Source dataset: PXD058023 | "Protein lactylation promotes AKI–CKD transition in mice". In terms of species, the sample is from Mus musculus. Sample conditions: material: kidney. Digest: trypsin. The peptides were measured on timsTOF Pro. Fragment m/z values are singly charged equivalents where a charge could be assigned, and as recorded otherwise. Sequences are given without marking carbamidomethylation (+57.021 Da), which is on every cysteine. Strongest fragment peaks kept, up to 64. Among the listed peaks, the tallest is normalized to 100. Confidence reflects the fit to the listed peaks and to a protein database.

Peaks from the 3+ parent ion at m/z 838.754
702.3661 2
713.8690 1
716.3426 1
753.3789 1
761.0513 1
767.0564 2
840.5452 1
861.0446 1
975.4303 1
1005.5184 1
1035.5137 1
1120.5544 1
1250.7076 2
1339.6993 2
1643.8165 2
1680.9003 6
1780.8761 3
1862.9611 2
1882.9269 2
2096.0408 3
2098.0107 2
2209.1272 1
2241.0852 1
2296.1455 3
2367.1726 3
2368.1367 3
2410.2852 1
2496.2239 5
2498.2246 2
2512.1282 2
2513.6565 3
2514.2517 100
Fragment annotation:
975.4303	y(8)
1643.8165	y(15)
1780.8761	y(16) +H
2096.0408	y(19) +DVT
2209.1272	y(20) +L
2296.1455	y(21) +S
2367.1726	y(22) +A
1339.6993	b(13)
713.8690	b(14)++ +S
1862.9611	b(17) +LWH
1005.5184	b(18)++ +F
2368.1367	b(22)
2514.2517	precursor
Putative peptide: FASLDVTHAALVNSLWHFGGN(deam)EK
Estimated confidence: 0.70
Also possible: something unlisted [0.30]